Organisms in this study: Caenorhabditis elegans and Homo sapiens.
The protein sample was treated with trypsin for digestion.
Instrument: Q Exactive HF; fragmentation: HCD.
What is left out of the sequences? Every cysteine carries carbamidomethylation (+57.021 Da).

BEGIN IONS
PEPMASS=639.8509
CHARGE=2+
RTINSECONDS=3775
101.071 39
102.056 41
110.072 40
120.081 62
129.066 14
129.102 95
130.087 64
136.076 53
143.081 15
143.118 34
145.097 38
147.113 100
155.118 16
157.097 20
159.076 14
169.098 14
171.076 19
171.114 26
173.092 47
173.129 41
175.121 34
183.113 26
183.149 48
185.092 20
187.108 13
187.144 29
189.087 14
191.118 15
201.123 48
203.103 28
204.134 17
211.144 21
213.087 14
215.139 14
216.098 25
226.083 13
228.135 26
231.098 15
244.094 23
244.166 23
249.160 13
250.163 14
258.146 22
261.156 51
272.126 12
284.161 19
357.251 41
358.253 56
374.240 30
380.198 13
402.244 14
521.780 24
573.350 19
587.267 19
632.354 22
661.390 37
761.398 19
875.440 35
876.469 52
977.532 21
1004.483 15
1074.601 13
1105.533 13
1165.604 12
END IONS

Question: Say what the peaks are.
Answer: 147.11 y_1 +K, 204.13 y_2 +G, 261.16 y_3 +G, 374.24 y_4 +L, 661.39 y_7 +SSI, 977.53 y_10 +TSQ, 1165.60 y_12 +ST, 201.12 b_2 +LS, 129.10 y_1-H2O, 130.09 y_1-NH3, 187.11 y_2-NH3, 183.11 b_2-H2O, 284.16 b_3-H2O, 173.13 a_2, 228.14 internal-LGG, 101.07 imm(Q)

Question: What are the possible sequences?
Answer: LSTTSQSSILGGK (very strong, 99%)